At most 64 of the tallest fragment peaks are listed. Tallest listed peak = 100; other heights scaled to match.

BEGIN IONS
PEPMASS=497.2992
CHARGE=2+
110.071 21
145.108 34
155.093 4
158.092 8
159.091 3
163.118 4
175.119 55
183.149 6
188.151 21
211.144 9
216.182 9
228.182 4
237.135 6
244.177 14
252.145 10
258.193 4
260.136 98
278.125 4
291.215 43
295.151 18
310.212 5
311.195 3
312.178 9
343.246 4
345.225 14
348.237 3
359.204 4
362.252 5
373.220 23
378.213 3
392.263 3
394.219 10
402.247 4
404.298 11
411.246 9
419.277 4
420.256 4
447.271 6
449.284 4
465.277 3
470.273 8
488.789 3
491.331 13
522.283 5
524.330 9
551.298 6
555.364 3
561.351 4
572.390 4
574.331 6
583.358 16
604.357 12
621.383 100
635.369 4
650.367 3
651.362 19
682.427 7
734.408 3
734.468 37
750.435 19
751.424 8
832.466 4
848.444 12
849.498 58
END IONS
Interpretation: [iTRAQ4plex]-DIPIVHR [0.99]
Mods: an iTRAQ 4-plex tag on the N-terminus; Chemical formula: C42[13C]3H76N13[15N]O11; Cleavages seen: 6 of 6; Source protein: Signal peptidase complex catalytic subunit SEC11C (Sec11c, Q9D8V7); Protein positions: 103-109
Peak assignments:
621.383 y5
260.136 b1
175.119 y1
734.468 y6
145.108 intact tag
373.220 b2
110.071 imm. H
295.151 y2-NH3
583.358 b4
345.225 a2
604.357 y5-NH3
394.219 y3-NH3
411.246 y3
524.330 y4
211.144 internal IP
312.178 y2
470.273 b3
158.092 y1-NH3
682.427 b5
183.149 internal IP-CO
447.271 internal PIVH
237.135 internal VH
310.212 internal PIV
488.789 p-NH3(2+)
555.364 a4
311.195 y5(2+)

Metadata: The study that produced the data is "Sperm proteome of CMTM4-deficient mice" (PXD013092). Organism(s): Mus musculus. Recorded for this sample: material: sperm; itraq mix: Cmtm4 knockout and wild type. Protease used: trypsin. Measured on Q Exactive.